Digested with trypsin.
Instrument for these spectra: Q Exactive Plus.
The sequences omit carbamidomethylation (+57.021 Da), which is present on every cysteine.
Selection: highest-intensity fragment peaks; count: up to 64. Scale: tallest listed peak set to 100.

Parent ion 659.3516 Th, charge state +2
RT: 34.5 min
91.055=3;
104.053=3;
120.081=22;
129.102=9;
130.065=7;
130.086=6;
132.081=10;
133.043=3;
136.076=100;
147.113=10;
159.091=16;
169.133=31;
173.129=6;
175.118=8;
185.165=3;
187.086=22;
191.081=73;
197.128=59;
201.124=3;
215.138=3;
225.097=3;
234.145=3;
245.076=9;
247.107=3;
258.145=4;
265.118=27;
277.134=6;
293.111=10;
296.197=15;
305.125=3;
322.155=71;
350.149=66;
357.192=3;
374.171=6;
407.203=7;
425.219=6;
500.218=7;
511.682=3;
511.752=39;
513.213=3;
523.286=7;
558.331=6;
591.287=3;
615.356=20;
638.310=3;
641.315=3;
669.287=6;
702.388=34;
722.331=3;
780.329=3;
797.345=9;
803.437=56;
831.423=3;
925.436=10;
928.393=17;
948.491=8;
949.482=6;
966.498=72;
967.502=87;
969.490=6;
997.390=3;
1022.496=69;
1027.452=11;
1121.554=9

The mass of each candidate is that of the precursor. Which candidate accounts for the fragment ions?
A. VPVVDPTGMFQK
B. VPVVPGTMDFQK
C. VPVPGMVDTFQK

C, namely VPVPGMVDTFQK. Ion types: b and y; matched: 6 for A, 6 for B and 9 for C.

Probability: 90%
Fragment annotation: [(104.053, "immonium M"), (120.081, "immonium F"), (129.102, "y1-H2O"), (130.086, "y1-NH3"), (147.113, "y1"), (169.133, "a2"), (197.128, "b2"), (258.145, "y2-NH3"), (296.197, "b3"), (500.218, "int. PGMVD"), (511.752, "y9++"), (523.286, "y4"), (638.310, "y5"), (925.436, "y8"), (1022.496, "y9"), (1121.554, "y10")]
Further peaks fit a co-eluting peptide: YWYTSGGLNVR (2+, m/z 658.33): y1 175.118, b2 350.149, b3 513.213, y5 558.331, y6 615.356, y7 702.388, y8 803.437, y9 966.498